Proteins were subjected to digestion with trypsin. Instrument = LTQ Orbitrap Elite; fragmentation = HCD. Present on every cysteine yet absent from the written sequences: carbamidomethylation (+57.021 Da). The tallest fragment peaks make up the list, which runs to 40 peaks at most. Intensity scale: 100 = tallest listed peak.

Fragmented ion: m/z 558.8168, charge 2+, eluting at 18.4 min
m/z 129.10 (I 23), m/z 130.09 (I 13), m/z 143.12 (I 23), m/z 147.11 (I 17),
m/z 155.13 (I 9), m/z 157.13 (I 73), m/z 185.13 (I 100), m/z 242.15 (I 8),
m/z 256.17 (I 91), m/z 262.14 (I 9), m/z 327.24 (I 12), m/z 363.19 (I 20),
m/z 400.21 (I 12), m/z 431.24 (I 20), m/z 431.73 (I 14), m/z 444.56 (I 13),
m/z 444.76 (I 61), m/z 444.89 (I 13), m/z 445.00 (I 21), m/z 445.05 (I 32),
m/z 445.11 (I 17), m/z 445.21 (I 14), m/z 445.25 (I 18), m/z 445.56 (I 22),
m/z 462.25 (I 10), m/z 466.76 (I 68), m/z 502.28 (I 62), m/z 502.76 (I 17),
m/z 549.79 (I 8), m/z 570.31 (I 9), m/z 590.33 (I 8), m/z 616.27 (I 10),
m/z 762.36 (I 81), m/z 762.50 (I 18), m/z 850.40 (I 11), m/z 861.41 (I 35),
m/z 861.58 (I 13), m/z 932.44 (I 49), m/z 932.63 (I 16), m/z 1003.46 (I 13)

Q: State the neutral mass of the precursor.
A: The calculation (m/z − 1.00728) × 2 returns 1115.619 Da.

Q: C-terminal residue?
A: Lysine, symbol K.

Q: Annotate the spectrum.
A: 147.11 y1; 262.14 y2; 363.19 y3; 431.24 y8^2; 466.76 y9^2; 502.28 y10^2; 185.13 b2; 256.17 b3; 129.10 y1-18; 130.09 y1-17; 157.13 a2; 242.15 AAV internal

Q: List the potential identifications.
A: LAAVGDKVTDK, near certain

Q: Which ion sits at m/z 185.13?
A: The peak at m/z 185.13 is b2: the first 2 residues (LA), charge 1+.

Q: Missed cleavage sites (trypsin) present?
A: Yes: after K7 (1 in all).